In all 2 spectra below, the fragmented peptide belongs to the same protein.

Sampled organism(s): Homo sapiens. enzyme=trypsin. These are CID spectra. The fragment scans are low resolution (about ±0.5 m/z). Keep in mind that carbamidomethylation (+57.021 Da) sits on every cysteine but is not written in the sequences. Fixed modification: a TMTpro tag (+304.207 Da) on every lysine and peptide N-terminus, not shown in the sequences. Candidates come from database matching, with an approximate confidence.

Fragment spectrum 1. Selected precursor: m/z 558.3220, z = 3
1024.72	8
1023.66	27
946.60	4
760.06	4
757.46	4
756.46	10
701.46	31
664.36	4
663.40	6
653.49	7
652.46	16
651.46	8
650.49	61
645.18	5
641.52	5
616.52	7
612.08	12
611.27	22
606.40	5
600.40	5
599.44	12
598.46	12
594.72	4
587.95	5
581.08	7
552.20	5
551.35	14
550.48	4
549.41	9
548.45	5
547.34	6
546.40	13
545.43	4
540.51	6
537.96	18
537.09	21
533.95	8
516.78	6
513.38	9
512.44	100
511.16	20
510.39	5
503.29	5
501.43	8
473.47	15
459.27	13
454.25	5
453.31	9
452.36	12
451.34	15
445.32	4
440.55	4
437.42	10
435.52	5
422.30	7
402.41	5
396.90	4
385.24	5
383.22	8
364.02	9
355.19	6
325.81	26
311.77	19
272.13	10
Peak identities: 272.13 y2+, 325.81 b3++, 385.24 y3+, 435.52 y8++, 459.27 b6++, 512.44 y10++, 513.38 y4+, 545.43 b8++, 551.35 b2+, 552.20 b2+ isotope, 581.08 b9++, 611.27 y12++, 641.52 y6+, 650.49 b3+, 651.46 b3+ isotope, 701.46 b11++, 756.46 y7+, 757.46 y7+ isotope, 1023.66 y10+, 1024.72 y10+ isotope
Putative peptide: M(+15.99)VVPGLDGAQIPR
P(correct): 99%

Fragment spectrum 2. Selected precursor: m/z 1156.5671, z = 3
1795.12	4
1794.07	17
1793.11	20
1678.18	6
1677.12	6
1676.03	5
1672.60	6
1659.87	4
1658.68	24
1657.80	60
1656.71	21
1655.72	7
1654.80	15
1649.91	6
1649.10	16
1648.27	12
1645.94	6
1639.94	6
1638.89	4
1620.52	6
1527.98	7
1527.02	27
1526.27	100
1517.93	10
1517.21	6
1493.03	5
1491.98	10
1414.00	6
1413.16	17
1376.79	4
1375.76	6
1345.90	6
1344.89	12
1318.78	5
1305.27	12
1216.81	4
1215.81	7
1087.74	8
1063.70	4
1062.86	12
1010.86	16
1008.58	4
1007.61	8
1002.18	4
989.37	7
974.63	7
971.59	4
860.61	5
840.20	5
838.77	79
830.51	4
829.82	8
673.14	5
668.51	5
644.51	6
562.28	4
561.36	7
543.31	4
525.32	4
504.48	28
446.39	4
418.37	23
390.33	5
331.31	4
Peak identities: 331.31 y2+, 390.33 a1+, 418.37 b1+, 446.39 y3+, 504.48 y8++, 543.31 y4-H2O+, 561.36 y4+, 644.51 b3+, 668.51 y12++, 829.82 y15-H2O++, 838.77 y15++, 860.61 b5+, 974.63 b6+, 1007.61 y8+, 1008.58 y8+ isotope, 1010.86 b14++, 1062.86 y18++, 1087.74 b7+, 1215.81 b8+, 1216.81 b8+ isotope, 1318.78 y12-NH3+, 1344.89 b9+, 1345.90 b9+ isotope, 1491.98 b10+, 1493.03 b10+ isotope, 1676.03 y15+, 1677.12 y15+ isotope, 1793.11 b12+, 1794.07 b12+ isotope
Putative peptide: LPESENLQEFWDNLIGGVDMVTDDDRR
P(correct): 99%

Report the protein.
Fatty acid synthase (FASN, P49327).